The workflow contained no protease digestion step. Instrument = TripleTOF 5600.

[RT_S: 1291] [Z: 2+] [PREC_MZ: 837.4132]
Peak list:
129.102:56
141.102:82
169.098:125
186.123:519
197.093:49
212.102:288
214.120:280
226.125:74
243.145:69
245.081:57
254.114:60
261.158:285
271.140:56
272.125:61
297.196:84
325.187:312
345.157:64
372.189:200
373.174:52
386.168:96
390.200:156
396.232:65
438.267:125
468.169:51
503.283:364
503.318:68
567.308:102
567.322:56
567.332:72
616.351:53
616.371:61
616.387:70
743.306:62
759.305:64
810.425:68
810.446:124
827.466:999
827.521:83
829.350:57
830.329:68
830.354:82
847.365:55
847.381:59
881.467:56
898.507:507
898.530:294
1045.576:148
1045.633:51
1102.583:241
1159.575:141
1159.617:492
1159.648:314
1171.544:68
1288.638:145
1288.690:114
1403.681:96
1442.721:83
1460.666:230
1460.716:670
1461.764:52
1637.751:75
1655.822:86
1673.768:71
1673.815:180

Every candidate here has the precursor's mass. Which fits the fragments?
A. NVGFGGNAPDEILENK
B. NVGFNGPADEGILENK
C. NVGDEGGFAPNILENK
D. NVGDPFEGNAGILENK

Candidate C. Matched b and y ions stand at 9 for A, 9 for B, 17 for C and 11 for D.

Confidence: very high
Fragment matches: 261.158 y2, 390.200 y3, 503.283 y4, 616.371 y5, 827.466 y7, 898.507 y8, 1045.576 y9, 1102.583 y10, 1159.617 y11, 1288.638 y12, 1403.681 y13, 1460.716 y14, 214.120 b2, 271.140 b3, 386.168 b4, 847.365 b9, 1171.544 b12, 129.102 y1-H2O, 372.189 y3-H2O, 373.174 y3-NH3, 810.446 y7-NH3, 881.467 y8-NH3, 1442.721 y14-H2O, 197.093 b2-NH3, 254.114 b3-NH3, 759.305 b8-NH3, 829.350 b9-H2O, 830.329 b9-NH3, 186.123 a2, 243.145 a3, 1673.815 parent, 141.102 int. AP-CO, 169.098 int. AP, 212.102 int. PN, 272.125 int. VGD, 325.187 int. PNI